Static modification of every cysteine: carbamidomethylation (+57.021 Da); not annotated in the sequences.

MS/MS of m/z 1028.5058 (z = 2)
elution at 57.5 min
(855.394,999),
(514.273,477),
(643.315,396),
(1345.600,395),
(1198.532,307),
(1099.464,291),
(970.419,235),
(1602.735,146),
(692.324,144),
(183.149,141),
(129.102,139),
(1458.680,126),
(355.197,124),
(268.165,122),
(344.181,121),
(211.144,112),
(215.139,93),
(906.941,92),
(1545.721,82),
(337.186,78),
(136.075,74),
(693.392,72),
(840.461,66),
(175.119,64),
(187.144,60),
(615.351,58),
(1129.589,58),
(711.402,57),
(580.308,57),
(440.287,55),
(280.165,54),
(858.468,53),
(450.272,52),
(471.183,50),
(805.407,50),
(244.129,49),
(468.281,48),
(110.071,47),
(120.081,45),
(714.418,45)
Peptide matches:
- VGSPLGSLFVEDPDEPQNR | 99%
Modified residues: none; Monoisotopic mass: 2054.9909 Da; Error: +3.0 ppm; Intensity explained: 83%; Backbone bonds with an ion: 12 of 18; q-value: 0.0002; Stretches of unproven order: V1-S3, P4-L5, P13-D14, P16-N18
Matched peaks: F immonium = 120.081; a2 = 129.102; y1 = 175.119; internal PL-CO = 183.149; internal PL = 211.144; b3 = 244.129; internal PLG = 268.165; internal GSPL = 355.197; internal PLGSL = 468.281; y4 = 514.273; b7-H2O = 580.308; internal PLGSLF = 615.351; y5 = 643.315; b8-H2O = 693.392; b8 = 711.402; b9-H2O = 840.461; y7 = 855.394; b9 = 858.468; y16 2+ = 906.941; y8 = 970.419; y9 = 1099.464; y10 = 1198.532; y11 = 1345.600; y12 = 1458.680; y13 = 1545.721; y14 = 1602.735
Another precursor seems to contribute: TLEIPGNSDPNIIPEGDFK, charge 2, m/z 1028.52; its peaks: b2 = 215.139; b3 = 344.181; y6 = 692.324; y7 = 805.407; y10 = 1129.589

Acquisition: Digestion of the proteins employed trypsin. The mass spectrometer was Q Exactive HF-X.